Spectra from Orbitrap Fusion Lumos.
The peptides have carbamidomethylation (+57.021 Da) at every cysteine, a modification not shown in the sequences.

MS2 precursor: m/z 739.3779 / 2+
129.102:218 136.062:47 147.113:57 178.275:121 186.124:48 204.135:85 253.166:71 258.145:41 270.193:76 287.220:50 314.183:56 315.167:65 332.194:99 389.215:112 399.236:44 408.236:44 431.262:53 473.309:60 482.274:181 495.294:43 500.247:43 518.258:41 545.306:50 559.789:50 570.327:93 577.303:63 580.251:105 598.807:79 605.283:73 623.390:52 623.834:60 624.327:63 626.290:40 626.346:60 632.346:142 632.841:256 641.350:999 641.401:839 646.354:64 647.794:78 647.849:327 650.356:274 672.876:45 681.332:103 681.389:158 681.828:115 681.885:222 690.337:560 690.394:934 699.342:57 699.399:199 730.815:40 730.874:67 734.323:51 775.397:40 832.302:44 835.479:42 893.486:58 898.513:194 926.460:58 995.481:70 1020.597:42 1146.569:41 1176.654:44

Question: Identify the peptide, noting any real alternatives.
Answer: LERT(ph)PQKNVQGK (99%)

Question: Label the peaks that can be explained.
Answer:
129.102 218 y1-H2O
136.062 47 none
147.113 57 y1
178.275 121 none
186.124 48 y2-H2O
204.135 85 y2
253.166 71 none
258.145 41 none
270.193 76 none
287.220 50 none
314.183 56 y3-H2O
315.167 65 y3-NH3
332.194 99 y3
389.215 112 none
399.236 44 b3
408.236 44 none
431.262 53 y4
473.309 60 none
482.274 181 b4-H3PO4
495.294 43 none
500.247 43 none
518.258 41 none
545.306 50 y5
559.789 50 none
570.327 93 none
577.303 63 none
580.251 105 b4
598.807 79 none
605.283 73 none
623.390 52 none
623.834 60 none
624.327 63 none
626.290 40 none
626.346 60 none
632.346 142 none
632.841 256 none
641.350 999 none
641.401 839 none
646.354 64 none
647.794 78 none
647.849 327 none
650.356 274 none
672.876 45 none
681.332 103 none
681.389 158 none
681.828 115 none
681.885 222 none
690.337 560 none
690.394 934 prec-H3PO4(2+)
699.342 57 none
699.399 199 none
730.815 40 none
730.874 67 prec-NH3(2+)
734.323 51 none
775.397 40 none
832.302 44 none
835.479 42 b7-H3PO4
893.486 58 none
898.513 194 y8
926.460 58 none
995.481 70 none
1020.597 42 none
1146.569 41 b9
1176.654 44 b10-H3PO4

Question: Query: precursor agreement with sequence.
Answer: The m/z should be 739.3798 in theory, so the error is -2.5 ppm.

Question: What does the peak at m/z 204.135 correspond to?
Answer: m/z 204.135 is assigned as y2, that is, the last 2 residues (GK), charge 1+.

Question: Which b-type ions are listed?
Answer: b3, b4 and b9.

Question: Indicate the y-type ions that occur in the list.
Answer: y1, y2, y3, y4, y5 and y8.